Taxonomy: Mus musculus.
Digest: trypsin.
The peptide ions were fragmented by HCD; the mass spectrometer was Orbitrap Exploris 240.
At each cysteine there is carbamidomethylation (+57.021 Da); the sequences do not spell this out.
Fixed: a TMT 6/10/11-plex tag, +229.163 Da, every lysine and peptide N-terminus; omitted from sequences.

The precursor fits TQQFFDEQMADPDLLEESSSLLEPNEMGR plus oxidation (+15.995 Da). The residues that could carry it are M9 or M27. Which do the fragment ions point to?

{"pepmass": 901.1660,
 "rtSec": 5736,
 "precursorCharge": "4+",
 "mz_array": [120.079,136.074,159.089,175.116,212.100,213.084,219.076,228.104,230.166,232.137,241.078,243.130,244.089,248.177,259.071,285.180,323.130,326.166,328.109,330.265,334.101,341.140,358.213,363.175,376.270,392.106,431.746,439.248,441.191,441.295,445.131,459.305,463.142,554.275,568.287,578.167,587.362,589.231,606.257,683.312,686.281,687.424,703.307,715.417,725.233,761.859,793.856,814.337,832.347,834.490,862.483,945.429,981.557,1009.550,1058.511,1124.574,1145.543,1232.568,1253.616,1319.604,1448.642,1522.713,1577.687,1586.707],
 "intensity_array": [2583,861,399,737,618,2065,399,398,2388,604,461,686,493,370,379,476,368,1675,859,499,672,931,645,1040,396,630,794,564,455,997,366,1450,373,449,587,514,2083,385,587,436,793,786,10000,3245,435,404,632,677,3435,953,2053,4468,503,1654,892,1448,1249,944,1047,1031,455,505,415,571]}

The modification is on M9: TQQFFDEQM(ox)ADPDLLEESSSLLEPNEMGR. M9 accounts for y6 at 703.307, y7 at 832.347 and y8 at 945.429, which M27 cannot do.

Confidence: 0.90
Fragment annotation:
ion	m/z
y1	175.116
y2	232.137
y3	363.175
y5	606.257
y6	703.307
y7	832.347
y8	945.429
y9	1058.511
y10	1145.543
y11	1232.568
y12	1319.604
y13	1448.642
y14	1577.687
y5-NH3	589.231
y6-NH3	686.281
y7-H2O	814.337
internal PN	212.100
internal DP	213.084
internal M(ox)A	219.076
internal LE	243.130
internal NE	244.089
internal EPN-H2O	323.130
internal PDL	326.166
internal DPD	328.109
internal M(ox)AD	334.101
internal EPN	341.140
internal PDLL	439.248
internal DPDL	441.191
internal PDLLE	568.287
immonium F	120.079
whole tag	230.166